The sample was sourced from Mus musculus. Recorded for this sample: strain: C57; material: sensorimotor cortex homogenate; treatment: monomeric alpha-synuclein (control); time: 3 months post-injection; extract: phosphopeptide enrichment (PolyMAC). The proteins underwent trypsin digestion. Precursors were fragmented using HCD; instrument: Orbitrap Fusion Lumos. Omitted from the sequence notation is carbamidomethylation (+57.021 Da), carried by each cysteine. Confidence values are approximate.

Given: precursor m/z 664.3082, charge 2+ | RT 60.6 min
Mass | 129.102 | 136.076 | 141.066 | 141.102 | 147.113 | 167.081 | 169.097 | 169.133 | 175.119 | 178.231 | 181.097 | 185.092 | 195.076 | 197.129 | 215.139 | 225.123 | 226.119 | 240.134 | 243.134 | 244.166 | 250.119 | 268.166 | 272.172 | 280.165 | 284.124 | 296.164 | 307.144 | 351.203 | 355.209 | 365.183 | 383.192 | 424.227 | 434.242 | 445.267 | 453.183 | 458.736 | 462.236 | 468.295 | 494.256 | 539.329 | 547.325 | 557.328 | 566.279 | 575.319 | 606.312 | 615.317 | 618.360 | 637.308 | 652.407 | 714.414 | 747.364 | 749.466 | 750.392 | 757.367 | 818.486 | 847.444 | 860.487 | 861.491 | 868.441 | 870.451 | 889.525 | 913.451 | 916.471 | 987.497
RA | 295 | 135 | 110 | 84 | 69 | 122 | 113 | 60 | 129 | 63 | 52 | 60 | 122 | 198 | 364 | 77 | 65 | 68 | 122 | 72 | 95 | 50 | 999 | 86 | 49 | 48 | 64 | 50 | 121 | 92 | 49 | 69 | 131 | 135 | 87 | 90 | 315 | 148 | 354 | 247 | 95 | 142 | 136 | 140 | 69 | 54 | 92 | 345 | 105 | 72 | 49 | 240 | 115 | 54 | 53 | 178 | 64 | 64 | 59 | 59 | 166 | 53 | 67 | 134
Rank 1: ELAS(+79.97)PLALT(+79.97)PR - 0.99
Chemical formula: C52H92N14O22P2 | Share of listed intensity explained: 49% | Bond coverage: 7 of 10 | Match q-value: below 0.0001 | Source protein: Nuclear pore membrane glycoprotein 210 (Nup210, Q9QY81) | Location: 1836-1846 | Neutral mass: 1326.602 Da
What each peak is: 272.172 y2 | 215.139 a2 | 494.256 y9-H3PO4++ | 637.308 y5 | 539.329 y5-H3PO4 | 749.466 y7-H3PO4 | 847.444 y7 | 468.295 y4-H3PO4 | 987.497 y9-H3PO4 | 175.119 y1 | 243.134 b2 | 355.209 y3-H3PO4 | 750.392 y6 | 458.736 y8-H3PO4++ | 453.183 y3 | 225.123 b2-H2O | 424.227 y7++ | 916.471 y8-H3PO4 | 615.317 precursor-H3PO4++ | 383.192 b4-H3PO4 | 296.164 b3-H2O